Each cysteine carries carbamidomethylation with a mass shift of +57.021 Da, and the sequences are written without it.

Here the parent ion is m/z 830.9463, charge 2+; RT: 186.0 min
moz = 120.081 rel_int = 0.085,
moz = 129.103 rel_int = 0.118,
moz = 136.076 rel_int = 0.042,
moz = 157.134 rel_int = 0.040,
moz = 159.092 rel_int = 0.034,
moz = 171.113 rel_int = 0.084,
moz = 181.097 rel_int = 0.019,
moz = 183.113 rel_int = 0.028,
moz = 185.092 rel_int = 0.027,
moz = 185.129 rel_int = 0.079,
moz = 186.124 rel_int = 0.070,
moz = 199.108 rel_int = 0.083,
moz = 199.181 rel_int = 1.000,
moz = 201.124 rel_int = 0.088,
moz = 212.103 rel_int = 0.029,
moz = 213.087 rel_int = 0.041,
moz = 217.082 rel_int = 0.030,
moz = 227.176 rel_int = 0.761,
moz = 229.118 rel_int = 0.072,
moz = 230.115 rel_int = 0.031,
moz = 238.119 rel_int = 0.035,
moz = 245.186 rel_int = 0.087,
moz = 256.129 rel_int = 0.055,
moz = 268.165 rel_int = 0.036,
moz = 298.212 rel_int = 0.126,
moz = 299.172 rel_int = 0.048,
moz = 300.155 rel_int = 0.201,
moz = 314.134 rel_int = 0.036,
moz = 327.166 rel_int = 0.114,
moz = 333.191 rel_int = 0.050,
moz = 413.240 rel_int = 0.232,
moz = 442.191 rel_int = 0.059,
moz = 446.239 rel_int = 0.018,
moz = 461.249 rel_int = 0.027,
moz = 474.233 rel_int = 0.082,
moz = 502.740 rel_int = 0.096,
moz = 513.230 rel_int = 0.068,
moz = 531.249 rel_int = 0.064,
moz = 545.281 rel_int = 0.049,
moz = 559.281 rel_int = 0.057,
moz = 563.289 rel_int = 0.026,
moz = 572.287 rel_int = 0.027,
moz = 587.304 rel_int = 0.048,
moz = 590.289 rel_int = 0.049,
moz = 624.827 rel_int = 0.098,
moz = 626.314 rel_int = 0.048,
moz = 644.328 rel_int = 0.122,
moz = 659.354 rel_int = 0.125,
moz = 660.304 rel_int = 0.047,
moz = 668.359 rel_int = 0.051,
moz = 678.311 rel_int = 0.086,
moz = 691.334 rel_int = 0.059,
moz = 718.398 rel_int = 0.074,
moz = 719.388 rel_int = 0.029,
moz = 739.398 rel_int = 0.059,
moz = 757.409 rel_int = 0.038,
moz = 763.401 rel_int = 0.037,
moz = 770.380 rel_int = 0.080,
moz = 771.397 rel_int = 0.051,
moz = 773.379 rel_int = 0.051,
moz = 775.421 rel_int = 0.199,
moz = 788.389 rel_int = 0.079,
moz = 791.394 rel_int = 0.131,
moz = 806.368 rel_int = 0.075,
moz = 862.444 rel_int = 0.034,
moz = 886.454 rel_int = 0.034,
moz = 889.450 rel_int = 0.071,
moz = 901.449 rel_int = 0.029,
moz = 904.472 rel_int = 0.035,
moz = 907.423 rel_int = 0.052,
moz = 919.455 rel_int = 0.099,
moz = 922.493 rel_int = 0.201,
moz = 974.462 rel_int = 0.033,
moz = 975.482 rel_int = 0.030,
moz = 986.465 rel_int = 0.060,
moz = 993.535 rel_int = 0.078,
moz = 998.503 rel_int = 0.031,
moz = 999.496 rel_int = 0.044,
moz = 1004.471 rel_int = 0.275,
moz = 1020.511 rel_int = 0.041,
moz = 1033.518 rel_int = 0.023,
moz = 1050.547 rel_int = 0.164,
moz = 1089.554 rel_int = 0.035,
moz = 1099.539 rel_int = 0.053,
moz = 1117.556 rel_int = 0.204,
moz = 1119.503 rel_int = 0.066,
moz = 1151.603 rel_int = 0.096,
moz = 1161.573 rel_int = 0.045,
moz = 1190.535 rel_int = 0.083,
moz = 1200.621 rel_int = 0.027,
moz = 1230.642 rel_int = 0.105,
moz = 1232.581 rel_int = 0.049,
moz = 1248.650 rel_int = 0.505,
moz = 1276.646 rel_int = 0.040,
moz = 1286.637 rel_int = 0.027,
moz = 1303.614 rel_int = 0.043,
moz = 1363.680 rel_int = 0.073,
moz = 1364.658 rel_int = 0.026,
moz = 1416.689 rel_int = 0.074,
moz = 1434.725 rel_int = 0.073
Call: LLADPTGAFGKETDLL (confidence 99%)
Chemical formula: C75H121N17O25 | Calculated monoisotopic mass: 1659.8720 Da | Precursor mass error: +3.7 ppm | Share of listed intensity explained: 62% | Cleavages seen: 11 of 15 | Protein: Peroxiredoxin-5, mitochondrial (PRDX5, P30044) | Position in protein: 149-164 | Precursor neutral mass: 1659.878 Da
Ion assignments: 120.081 imm(F); 157.134 int(LA-CO); 171.113 int(PT-CO); 181.097 int(PT-H2O); 185.092 int(DP-CO); 185.129 int(LA); 186.124 int(GK); 199.108 int(PT); 199.181 a2; 201.124 int(DL-CO); 212.103 int(TGA-H2O); 213.087 int(DP); 217.082 int(TD); 227.176 b2; 229.118 int(DL); 230.115 int(TGA); 238.119 int(PTG-H2O); 245.186 y2; 256.129 int(PTG); 298.212 b3; 300.155 int(LAD); 314.134 int(DPT); 327.166 int(PTGA); 333.191 int(FGK); 413.240 b4; 474.233 int(PTGAF); 572.287 y5-H2O; 624.827 y12++; 668.359 b7; 718.398 y6; 739.398 b8; 757.409 y7-H2O; 775.421 y7; 904.472 y8-H2O; 922.493 y8; 993.535 y9; 1033.518 y10-NH3; 1050.547 y10; 1151.603 y11; 1200.621 b12; 1230.642 y12-H2O; 1248.650 y12; 1363.680 y13; 1416.689 b14; 1434.725 y14

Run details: The specimen is from Homo sapiens. Sample conditions: material: colon mucosa biopsy (sigmoid); clinical group: ulcerative colitis (non-inflamed tissue); method: nanoLC C18, Q Exactive Plus, positive DDA, label-free. Fragmentation: HCD.